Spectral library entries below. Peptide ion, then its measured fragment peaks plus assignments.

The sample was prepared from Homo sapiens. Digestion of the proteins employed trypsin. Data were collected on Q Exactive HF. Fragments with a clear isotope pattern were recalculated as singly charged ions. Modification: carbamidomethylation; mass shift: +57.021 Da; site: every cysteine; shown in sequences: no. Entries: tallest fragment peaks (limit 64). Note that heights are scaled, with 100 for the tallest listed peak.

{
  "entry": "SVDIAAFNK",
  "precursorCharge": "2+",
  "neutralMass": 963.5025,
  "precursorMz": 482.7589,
  "mz": [778.4086, 776.4153, 761.3835, 663.3818, 591.2725, 550.2980, 518.2610, 514.1447, 500.2764, 479.2608, 465.1172, 462.2309, 424.1002, 418.2040, 408.2234, 405.1769, 391.1973, 373.1866, 373.1729, 371.1918, 361.1825, 332.0558, 309.1593, 302.1341, 300.1549, 284.1603, 284.1261, 262.1182, 261.1554, 246.1809, 244.1287, 232.1402, 229.1181, 226.1185, 219.1125, 215.3679, 215.3616, 209.1171, 201.1232, 187.1076, 185.1281, 175.1188, 173.1284, 159.1127, 159.0915, 159.0763, 147.1126, 143.0814, 139.0753, 136.0756, 132.0767, 130.0863, 129.1023, 129.0658, 123.0805, 120.0809, 115.0755, 114.0915, 113.0599, 110.0715, 109.0651, 102.0553, 101.0712],
  "intensity": [43, 1, 3, 6, 3, 19, 2, 1, 1, 11, 1, 3, 1, 2, 12, 1, 2, 2, 1, 9, 2, 1, 2, 20, 8, 1, 1, 2, 14, 1, 3, 4, 5, 3, 1, 2, 2, 1, 9, 24, 1, 3, 1, 100, 1, 1, 6, 1, 1, 1, 1, 2, 12, 1, 5, 7, 1, 6, 1, 1, 2, 4, 1],
  "ion": ["y(7)", "", "y(7)-NH3", "y(6)", "", "y(5)", "", "", "", "y(4)", "", "y(4)-NH3", "", "", "y(3)", "", "y(3)-NH3", "", "", "int(DIAA)", "", "", "", "b(3)", "int(DIA)", "", "b(3)-H2O", "int(FN)", "y(2)", "", "y(2)-NH3", "", "int(DI)", "", "int(AF)", "", "", "", "int(DI-CO)", "b(2)", "int(IA)", "", "", "a(2)", "", "", "y(1)", "int(AA)", "", "", "", "y(1)-NH3", "y(1)-H2O", "", "", "Imm-F", "", "", "", "", "", "", ""]
}
Assignment confidence: secure, 99%